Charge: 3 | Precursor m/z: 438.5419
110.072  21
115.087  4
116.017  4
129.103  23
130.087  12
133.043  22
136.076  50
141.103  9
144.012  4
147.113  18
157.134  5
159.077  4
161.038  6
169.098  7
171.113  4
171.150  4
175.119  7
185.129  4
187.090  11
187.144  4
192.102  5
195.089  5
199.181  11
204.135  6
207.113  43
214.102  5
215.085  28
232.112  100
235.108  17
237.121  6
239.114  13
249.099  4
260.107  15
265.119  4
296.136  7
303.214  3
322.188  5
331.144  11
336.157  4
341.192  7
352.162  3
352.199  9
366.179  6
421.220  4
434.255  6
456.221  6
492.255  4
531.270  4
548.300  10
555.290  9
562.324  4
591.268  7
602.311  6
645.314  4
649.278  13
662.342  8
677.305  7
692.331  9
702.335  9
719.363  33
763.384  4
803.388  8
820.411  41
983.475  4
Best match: C[Carbamidomethyl]VAYTGNNMRK
Chance of being right: 99%
Modified residues: carbamidomethylation on C1
Molecular formula: C53H88N18O17S2
Explained intensity: 62%
From protein: Kinesin-like protein KIF3A (KIF3A, Q9Y496)
Observed mass: 1312.604 Da
Order not shown by the fragments: C1-V2
Marked peaks: 129.103 y1-H2O, 130.087 y1-NH3, 133.043 a1, 136.076 imm(Y), 147.113 y1, 159.077 int TG, 171.113 int VA, 207.113 int AY-CO, 232.112 a2, 235.108 int AY, 260.107 b2, 265.119 int YT, 303.214 y2, 331.144 b3, 336.157 int AYT, 434.255 y3, 531.270 y4-NH3, 548.300 y4, 645.314 y5-NH3, 662.342 y5, 702.335 y6-NH3, 719.363 y6, 803.388 y7-NH3, 820.411 y7, 983.475 y8

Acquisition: Biological source: Homo sapiens. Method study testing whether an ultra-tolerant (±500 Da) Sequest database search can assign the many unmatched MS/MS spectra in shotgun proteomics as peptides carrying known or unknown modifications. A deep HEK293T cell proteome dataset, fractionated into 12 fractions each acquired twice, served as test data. Recorded for this sample: strain: HEK293T; material: cells; method: Q Exactive, data-dependent MS/MS. Proteins were cut into peptides with trypsin. Fragmentation was done with HCD.